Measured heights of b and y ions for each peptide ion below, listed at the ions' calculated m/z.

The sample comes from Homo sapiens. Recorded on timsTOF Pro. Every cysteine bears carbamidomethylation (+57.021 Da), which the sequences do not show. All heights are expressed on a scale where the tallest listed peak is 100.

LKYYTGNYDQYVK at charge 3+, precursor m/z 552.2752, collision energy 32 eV
405.250 100 b3+
409.245 80 y3+
537.303 56 y4+
652.330 97 y5+
669.361 27 b5+
815.393 76 y6+
840.425 32 b7+
929.436 71 y7+
986.458 43 y8+
1118.515 29 b9+

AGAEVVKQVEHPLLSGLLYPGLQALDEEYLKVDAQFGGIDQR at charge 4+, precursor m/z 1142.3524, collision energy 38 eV
303.178 100 y2+
527.282 77 b6+
623.333 69 b12++
645.331 60 y6+
736.417 66 b14++
779.933 75 b15++
864.986 53 b17++
1003.060 49 b19++
1205.591 61 y11+
1281.645 83 y23++
1363.177 17 y24++
1419.719 72 y25++

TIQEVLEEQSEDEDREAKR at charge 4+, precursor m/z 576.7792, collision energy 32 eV
374.251 41 y3+
472.240 33 b4+
503.294 45 y4+
571.309 37 b5+
574.271 42 y9++
617.787 100 y10++
681.816 65 y11++
684.393 46 b6+
746.337 53 y12++
810.858 44 y13++
1001.448 30 b17++

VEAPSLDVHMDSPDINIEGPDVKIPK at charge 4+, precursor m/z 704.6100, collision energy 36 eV
229.118 38 b2+
244.166 32 y2+
300.155 25 b3+
485.345 30 y4+
491.782 41 y9++
584.413 100 y5+
597.777 10 b11++
699.440 55 y6+
747.332 45 b14++
767.927 31 y14++
796.493 43 y7+
803.875 42 b15++
853.514 28 y8+
982.557 28 y9+
1095.641 40 y10+
1209.684 23 y11+
1258.639 60 y23++

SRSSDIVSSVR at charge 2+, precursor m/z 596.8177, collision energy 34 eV
244.140 58 b2+
533.231 69 b5+
547.320 21 y5+
646.315 100 b6+
660.404 85 y6+
745.384 43 b7+
775.431 67 y7+
832.416 33 b8+
919.448 94 b9+
949.495 26 y9+

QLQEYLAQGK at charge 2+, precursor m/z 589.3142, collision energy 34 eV
403.230 100 y4+
516.314 79 y5+
679.377 82 y6+
775.398 39 b6+
808.420 19 y7+
846.436 31 b7+
936.479 7 y8+
1049.563 28 y9+

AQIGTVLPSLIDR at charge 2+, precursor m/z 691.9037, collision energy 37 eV
700.399 100 y6+
780.461 5 b8+
813.483 34 y7+
912.551 31 y8+
1013.599 28 y9+
1070.620 36 y10+
1183.704 22 y11+

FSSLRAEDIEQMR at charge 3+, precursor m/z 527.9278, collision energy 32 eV
563.261 50 y4+
662.362 39 b6+
674.338 70 y11++
676.345 45 y5+
717.854 100 y12++
791.372 49 y6+
906.432 59 b8+
991.451 41 y8+